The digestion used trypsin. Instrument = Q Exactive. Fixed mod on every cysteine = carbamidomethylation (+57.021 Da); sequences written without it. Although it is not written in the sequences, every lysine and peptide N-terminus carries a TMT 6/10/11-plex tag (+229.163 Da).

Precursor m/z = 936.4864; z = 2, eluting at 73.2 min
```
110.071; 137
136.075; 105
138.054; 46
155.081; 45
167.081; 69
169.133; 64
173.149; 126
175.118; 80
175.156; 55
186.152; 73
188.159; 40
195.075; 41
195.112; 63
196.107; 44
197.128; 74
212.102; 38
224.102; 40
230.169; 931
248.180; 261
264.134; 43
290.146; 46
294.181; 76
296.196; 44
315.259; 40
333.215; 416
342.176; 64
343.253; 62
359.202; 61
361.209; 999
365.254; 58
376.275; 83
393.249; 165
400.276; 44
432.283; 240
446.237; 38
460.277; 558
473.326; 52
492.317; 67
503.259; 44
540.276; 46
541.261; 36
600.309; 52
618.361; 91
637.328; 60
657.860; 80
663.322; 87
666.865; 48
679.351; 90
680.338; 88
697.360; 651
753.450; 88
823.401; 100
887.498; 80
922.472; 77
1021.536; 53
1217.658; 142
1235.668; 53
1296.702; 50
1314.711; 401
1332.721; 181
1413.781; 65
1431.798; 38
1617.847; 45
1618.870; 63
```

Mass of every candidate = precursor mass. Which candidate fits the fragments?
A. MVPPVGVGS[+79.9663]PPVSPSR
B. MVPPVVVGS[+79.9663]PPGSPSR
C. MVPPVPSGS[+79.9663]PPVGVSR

Answer B: MVPPVVVGS[+79.9663]PPGSPSR.

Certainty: confident
Matched peaks: 155.08 internal PG; 169.13 internal VP-CO; 175.12 y1; 195.11 internal PP; 197.13 internal VP; 230.17 intact tag; 294.18 internal VPP; 296.20 internal PVV; 333.22 a1; 342.18 y3-NH3; 359.20 y3; 361.21 b1; 393.25 internal VPPV; 432.28 a2; 446.24 y4; 460.28 b2; 492.32 internal PPVVV; 503.26 y5; 600.31 y6; 657.86 y14-H3PO4²⁺; 679.35 y7-H2O; 680.34 y7-NH3; 697.36 y7; 753.45 b5; 823.40 y9-H3PO4; 887.50 precursor-H3PO4²⁺; 922.47 y10-H3PO4; 1021.54 y11-H3PO4; 1217.66 y13-H3PO4; 1314.71 y14-H3PO4; 1413.78 y15-H3PO4